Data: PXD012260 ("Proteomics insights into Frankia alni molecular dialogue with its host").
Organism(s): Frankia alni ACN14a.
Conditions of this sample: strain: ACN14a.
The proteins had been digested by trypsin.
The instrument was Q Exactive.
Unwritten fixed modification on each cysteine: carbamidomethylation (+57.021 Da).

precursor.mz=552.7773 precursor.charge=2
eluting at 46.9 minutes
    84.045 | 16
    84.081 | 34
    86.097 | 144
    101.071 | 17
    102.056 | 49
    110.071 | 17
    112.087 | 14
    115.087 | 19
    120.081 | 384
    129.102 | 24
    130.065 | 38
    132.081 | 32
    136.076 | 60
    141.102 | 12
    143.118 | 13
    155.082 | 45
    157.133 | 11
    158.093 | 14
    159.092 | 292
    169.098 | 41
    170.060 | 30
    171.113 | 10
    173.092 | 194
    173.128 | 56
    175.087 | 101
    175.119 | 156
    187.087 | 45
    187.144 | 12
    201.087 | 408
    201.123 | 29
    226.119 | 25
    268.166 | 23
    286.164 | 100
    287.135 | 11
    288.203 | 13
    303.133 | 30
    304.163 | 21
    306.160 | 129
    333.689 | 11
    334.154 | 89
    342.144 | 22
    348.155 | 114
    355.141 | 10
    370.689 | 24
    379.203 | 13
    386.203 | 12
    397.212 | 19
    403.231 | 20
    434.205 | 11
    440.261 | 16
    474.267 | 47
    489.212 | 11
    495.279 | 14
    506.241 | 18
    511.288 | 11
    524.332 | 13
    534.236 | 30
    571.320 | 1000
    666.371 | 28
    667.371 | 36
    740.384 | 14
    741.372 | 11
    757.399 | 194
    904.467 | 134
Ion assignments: y1 +R 175.119; y2 +E 304.163; y3 +V 403.231; y4 +A 474.267; y5 +P 571.320; y5^2+ 286.164; y6 +W 757.399; y6^2+ 379.203; y7 +F 904.467; b2 +AE 201.087; b3 +F 348.155; b4 +W 534.236; y1-17 158.093; y2-17 287.135; y3-17 386.203; y6-17^2+ 370.689; a2 173.092; a4 506.241; internal PA-28 141.102; internal AV-28 143.118; internal PA 169.098; internal AV 171.113; internal PAV 268.166; internal FW-28 306.160; internal FW 334.154; immonium E-18 84.045; immonium E 102.056; immonium R-17 112.087; immonium F 120.081; immonium W 159.092
Plausible peptides:
- AEFWPAVER - 99%
Modified residues: none
Error: +0.0 ppm
Cleavages seen: 7 of 8
Protein: Quinone oxidoreductase (FRAAL6600, Q0RBG3)
Order taken from the database: A1-E2